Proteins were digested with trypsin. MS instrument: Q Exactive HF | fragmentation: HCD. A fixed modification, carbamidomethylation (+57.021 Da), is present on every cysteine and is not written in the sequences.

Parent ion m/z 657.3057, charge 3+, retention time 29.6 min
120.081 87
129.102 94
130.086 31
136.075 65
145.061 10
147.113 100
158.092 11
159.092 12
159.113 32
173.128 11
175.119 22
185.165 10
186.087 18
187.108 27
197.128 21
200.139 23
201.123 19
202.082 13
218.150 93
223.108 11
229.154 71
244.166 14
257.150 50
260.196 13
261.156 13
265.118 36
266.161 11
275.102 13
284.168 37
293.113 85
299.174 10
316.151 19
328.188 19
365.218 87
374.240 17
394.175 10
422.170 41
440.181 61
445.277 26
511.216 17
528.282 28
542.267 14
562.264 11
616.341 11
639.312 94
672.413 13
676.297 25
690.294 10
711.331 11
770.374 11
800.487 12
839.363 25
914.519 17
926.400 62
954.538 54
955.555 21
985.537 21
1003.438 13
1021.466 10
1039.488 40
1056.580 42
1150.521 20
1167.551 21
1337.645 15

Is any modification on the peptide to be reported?
Yes, it is modified: oxidation on M6.

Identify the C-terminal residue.
Residue: lysine (K).

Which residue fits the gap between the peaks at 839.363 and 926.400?
Gap: 87.037 | Match: serine (S) | Residue mass: 87.032

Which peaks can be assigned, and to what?
y1: 147.11
y2: 284.17
y4: 562.26
y5: 676.30
y6: 839.36
y7: 926.40
y8: 1039.49
y9: 1167.55
y11: 1337.65
b2: 187.11
b7: 690.29
y1-H2O: 129.10
y1-NH3: 130.09
y2-H2O: 266.16
y8-H2O: 1021.47
y9-NH3: 1150.52
a2: 159.11
immonium Y: 136.08

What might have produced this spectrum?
{"VSNANM[Oxidation]GLQLSYNYDHK": 0.99}

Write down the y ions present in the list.
y1, y2, y4, y5, y6, y7, y8, y9 and y11.

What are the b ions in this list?
b2 and b7.

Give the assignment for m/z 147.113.
It is y1 at m/z 147.113: the last residue (K), charge 1+.